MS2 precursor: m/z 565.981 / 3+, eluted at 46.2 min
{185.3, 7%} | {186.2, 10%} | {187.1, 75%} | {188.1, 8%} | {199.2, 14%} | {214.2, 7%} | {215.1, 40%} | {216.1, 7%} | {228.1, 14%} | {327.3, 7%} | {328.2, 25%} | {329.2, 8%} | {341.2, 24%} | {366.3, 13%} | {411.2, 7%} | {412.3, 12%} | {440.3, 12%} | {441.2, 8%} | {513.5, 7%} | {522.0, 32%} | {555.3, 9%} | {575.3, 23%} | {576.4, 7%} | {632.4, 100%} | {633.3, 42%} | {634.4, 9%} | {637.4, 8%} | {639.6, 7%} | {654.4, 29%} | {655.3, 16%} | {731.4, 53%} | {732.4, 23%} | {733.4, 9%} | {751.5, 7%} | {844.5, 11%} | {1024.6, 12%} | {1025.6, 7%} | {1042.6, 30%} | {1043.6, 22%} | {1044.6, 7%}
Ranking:
- DVLLNVPTIVGGNGAEK (99%)
Molecular formula: C74H126N20O25; Explained intensity: 75%; Bond coverage: 9 of 16; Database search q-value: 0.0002; From protein: L-lactate dehydrogenase (ldh, B8I4H1); Species: Ruminiclostridium cellulolyticum; Residues whose order the peaks leave open: D1-V2, L4-N5, G12-K17
Matched peaks: 575.3 [y6] | 632.4 [y7] | 731.4 [y8] | 366.3 [y8^2+] | 844.5 [y9] | 1042.6 [y11] | 522.0 [y11^2+] | 215.1 [b2] | 328.2 [b3] | 555.3 [b5] | 654.4 [b6] | 751.5 [b7] | 1024.6 [y11-H2O] | 637.4 [b6-NH3] | 187.1 [a2] | 576.4 [y6 isotope] | 633.3 [y7 isotope] | 655.3 [b6 isotope] | 732.4 [y8 isotope] | 1043.6 [y11 isotope]

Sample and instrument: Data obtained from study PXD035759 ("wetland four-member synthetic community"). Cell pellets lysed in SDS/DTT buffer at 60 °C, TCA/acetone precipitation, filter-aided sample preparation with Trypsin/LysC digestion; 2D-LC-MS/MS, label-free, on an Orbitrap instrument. Conditions of this sample: organism: Ruminiclostridium cellulolyticum + Desulfovibrio vulgaris + Methanospirillum hungatei + Methanosaeta concilii; strain: H10 + Hildenborough + JF-1 + GP6; material: cells (quad-culture cell pellet); medium: modified VM medium with 10 g/L cellulose. Protease for the digest: trypsin. Precursors were fragmented using HCD; instrument: LTQ Orbitrap Elite. Fragments were measured at unit resolution, so match them within 0.5 m/z.